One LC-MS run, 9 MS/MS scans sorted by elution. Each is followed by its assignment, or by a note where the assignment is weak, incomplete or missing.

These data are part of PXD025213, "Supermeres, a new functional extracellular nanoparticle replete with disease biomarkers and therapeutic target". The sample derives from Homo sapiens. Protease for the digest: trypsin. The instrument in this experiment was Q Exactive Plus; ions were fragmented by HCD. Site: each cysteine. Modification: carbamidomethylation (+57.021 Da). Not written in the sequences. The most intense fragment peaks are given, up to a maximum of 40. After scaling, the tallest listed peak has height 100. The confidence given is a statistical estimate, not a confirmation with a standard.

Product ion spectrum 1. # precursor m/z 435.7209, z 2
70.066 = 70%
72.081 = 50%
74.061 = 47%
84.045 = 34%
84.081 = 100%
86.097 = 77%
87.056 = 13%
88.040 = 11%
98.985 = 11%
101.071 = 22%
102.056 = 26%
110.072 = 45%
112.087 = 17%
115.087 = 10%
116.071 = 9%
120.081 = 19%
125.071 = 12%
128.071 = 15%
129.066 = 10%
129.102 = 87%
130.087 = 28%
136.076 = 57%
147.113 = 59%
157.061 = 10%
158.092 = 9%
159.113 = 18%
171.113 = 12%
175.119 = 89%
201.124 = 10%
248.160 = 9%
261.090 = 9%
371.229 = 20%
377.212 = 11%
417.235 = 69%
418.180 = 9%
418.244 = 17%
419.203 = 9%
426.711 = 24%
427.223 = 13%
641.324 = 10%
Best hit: unknown

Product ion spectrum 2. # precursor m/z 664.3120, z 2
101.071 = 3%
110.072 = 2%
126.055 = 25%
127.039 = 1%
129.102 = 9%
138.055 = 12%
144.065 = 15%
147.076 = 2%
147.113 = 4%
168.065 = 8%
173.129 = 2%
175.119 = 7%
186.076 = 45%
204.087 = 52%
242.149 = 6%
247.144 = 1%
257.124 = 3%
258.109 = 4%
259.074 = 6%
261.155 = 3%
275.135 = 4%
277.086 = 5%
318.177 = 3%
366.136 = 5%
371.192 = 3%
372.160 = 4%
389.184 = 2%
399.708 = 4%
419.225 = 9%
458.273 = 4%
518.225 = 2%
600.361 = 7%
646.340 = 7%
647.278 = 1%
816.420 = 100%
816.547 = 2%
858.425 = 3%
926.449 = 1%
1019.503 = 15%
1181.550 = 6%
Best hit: not identified

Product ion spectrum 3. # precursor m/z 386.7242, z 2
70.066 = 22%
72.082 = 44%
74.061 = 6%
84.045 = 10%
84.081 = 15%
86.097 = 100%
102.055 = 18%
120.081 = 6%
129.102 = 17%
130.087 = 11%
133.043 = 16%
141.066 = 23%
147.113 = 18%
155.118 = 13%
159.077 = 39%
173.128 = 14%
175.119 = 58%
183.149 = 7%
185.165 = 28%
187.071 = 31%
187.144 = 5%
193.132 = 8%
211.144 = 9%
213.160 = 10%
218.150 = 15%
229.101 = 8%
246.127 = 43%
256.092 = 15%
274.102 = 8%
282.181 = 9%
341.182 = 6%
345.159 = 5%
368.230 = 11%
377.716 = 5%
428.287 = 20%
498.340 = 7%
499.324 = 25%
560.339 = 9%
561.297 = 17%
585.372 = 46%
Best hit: SAWPLAK (confidence 0.60); or none of these (confidence 0.40)
Interpreted peaks:
86.097,immonium L/I
159.077,b2+
141.066,b2-H2O+
70.066,immonium P
428.287,y4+
147.113,y1+
129.102,y1-H2O+
84.081,immonium K-NH3
218.150,y2+
130.087,y1-NH3+
282.181,int(PLA)
345.159,b3+
377.716,prec-H2O++

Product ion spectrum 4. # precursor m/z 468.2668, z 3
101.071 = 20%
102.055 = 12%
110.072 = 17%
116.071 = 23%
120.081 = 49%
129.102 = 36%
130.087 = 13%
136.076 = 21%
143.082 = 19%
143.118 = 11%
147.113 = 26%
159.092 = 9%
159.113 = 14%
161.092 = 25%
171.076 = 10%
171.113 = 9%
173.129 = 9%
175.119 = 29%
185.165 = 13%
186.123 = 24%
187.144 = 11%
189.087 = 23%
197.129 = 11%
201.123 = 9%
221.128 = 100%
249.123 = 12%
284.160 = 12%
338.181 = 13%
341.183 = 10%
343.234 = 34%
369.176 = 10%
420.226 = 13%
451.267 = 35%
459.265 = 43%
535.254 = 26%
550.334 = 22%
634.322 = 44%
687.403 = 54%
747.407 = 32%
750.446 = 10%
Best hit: no peptide assigned

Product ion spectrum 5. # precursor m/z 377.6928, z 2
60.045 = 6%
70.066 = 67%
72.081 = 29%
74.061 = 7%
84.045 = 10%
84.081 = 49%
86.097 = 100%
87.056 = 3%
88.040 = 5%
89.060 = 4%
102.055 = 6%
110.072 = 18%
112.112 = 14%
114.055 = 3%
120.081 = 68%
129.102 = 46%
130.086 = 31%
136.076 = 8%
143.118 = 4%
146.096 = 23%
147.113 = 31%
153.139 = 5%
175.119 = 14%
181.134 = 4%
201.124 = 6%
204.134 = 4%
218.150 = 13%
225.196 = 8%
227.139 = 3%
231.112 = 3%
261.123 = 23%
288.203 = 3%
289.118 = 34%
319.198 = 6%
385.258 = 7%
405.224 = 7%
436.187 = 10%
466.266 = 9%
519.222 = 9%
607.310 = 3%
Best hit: unidentified

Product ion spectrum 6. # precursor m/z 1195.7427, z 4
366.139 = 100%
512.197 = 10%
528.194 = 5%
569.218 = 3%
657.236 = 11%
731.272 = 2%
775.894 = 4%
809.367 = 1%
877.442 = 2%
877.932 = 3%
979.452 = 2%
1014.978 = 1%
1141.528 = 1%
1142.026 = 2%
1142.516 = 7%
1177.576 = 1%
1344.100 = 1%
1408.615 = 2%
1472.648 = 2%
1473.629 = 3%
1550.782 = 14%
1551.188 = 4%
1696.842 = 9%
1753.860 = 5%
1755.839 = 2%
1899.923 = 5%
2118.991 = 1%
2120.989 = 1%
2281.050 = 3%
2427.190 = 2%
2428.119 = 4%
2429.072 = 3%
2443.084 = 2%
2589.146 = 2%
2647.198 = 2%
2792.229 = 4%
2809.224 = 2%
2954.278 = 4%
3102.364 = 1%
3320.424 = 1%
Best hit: no confident match

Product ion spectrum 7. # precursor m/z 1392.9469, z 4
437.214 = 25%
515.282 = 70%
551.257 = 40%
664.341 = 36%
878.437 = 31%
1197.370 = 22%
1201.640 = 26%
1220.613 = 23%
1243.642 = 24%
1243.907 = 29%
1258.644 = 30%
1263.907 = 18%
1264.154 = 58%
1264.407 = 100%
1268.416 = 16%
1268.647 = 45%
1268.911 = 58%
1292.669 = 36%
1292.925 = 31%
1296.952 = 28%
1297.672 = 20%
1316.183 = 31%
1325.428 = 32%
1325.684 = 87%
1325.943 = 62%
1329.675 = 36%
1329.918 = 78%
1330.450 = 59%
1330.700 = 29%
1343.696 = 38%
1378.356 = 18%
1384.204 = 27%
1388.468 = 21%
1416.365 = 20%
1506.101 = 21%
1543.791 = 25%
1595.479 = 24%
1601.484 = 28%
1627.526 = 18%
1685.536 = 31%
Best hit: unidentified

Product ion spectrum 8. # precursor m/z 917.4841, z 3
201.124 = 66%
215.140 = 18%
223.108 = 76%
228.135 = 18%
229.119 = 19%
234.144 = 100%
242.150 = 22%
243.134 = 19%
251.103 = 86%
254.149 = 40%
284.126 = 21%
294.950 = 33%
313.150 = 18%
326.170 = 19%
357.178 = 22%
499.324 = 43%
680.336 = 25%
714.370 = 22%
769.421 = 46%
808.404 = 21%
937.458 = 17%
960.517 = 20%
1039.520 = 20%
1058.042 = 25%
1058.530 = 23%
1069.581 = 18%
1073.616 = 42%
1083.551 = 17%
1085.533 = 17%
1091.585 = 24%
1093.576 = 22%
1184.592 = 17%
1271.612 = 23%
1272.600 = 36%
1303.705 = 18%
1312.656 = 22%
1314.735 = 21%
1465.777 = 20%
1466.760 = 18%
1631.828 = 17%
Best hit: not identified

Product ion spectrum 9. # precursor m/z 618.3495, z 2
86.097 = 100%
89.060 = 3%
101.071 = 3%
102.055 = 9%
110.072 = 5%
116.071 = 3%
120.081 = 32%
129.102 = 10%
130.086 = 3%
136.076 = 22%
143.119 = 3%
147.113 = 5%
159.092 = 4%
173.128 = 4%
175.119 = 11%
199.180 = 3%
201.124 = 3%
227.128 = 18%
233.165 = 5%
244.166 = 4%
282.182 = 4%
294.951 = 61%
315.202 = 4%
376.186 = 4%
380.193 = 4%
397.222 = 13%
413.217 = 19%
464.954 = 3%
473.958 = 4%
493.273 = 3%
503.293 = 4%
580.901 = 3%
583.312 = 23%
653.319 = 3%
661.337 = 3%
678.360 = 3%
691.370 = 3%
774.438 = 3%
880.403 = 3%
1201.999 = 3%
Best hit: none found